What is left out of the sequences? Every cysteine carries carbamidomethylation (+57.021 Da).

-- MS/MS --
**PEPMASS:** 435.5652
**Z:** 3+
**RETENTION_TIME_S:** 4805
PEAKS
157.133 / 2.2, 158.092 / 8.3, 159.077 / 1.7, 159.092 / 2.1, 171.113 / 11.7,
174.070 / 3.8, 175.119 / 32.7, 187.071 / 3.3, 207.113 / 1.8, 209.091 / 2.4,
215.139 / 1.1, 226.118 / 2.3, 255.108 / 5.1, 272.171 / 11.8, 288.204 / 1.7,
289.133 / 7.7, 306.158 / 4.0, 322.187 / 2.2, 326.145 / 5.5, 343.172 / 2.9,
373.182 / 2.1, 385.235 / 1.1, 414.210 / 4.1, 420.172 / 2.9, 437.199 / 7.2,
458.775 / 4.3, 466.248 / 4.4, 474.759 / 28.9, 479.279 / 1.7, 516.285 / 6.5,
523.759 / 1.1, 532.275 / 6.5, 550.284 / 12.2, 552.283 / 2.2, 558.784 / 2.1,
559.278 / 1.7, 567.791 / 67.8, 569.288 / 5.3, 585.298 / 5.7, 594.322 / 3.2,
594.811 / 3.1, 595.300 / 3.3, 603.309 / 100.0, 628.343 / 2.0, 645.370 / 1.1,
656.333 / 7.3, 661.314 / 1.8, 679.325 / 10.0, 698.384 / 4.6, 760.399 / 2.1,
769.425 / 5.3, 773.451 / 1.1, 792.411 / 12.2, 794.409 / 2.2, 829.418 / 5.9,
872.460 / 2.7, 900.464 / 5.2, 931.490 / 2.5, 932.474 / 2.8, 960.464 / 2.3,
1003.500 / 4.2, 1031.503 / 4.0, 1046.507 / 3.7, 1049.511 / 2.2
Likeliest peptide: VAADRLELMMR
Conf.: 0.99
Modifications: none | Calculated monoisotopic mass: 1303.6741 Da | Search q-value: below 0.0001 | Protein's organism: Ruegeria pomeroyi | Measured neutral mass: 1303.674 Da | Stretches of unproven order: none
Ion assignments: 603.309 is y10 2+, 567.791 is y9 2+, 175.119 is y1, 474.759 is y7 2+, 792.411 is y6, 550.284 is y4, 171.113 is b2, 679.325 is y5, 158.092 is y1-NH3, 289.133 is y2-NH3, 437.199 is y3, 532.275 is y8 2+, 466.248 is y7-NH3 2+, 414.210 is AADR internal, 306.158 is y2, 1046.507 is y8-NH3, 187.071 is AD internal, 420.172 is y3-NH3, 343.172 is ADR internal, 931.490 is y7-NH3, 558.784 is y9-H2O 2+, 661.314 is y5-H2O, 559.278 is y9-NH3 2+, 159.077 is AD-CO internal, 523.759 is y8-NH3 2+

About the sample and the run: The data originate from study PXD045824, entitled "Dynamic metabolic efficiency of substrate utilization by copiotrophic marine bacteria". The study covers Alteromonas macleodii and Ruegeria pomeroyi DSS-3. The proteins had been digested by trypsin. The instrument was Orbitrap Fusion.